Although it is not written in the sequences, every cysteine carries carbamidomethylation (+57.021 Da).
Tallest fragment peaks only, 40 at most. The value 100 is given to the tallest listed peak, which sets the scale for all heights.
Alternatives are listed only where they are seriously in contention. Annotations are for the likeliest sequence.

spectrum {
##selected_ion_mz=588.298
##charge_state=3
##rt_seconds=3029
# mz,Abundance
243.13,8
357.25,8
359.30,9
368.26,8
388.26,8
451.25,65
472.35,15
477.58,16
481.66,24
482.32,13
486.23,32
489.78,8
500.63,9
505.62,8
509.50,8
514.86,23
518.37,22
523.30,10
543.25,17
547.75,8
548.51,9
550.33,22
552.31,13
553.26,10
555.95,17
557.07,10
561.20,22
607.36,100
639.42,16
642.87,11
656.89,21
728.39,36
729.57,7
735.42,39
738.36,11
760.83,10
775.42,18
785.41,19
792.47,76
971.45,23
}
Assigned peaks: 451.25 -> y3 | 550.33 -> y4 | 607.36 -> y5 | 735.42 -> y6 | 368.26 -> y6(2+) | 792.47 -> y7 | 489.78 -> y8(2+) | 518.37 -> y9(2+) | 639.42 -> y11(2+) | 760.83 -> y13(2+) | 243.13 -> b2 | 357.25 -> b3 | 728.39 -> b6 | 785.41 -> b7 | 971.45 -> b8 | 514.86 -> b9(2+) | 656.89 -> b12(2+) | 738.36 -> b13(2+) | 775.42 -> y7-NH3 | 509.50 -> y9-H2O(2+) | 505.62 -> b9-H2O(2+) | 486.23 -> b4 or b8(2+) | 729.57 -> b6 13C
Suggested sequence: NKNELEGWGQGVYIR [99%]
Modified residues: none; Neutral mass: 1761.872 Da; Residues the ladder does not order: N1-K2, L5-E6, I14-R15

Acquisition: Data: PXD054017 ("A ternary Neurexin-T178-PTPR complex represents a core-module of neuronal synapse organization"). Organisms in this study: Mus musculus and Rattus norvegicus. Experimental condition: material: brain membrane fraction; treatment: affinity purification with anti-CAC1A; method: Orbitrap Elite, CID top10. Digestion enzyme: trypsin. These are CID spectra. Expect fragment mass errors of up to 0.5 m/z.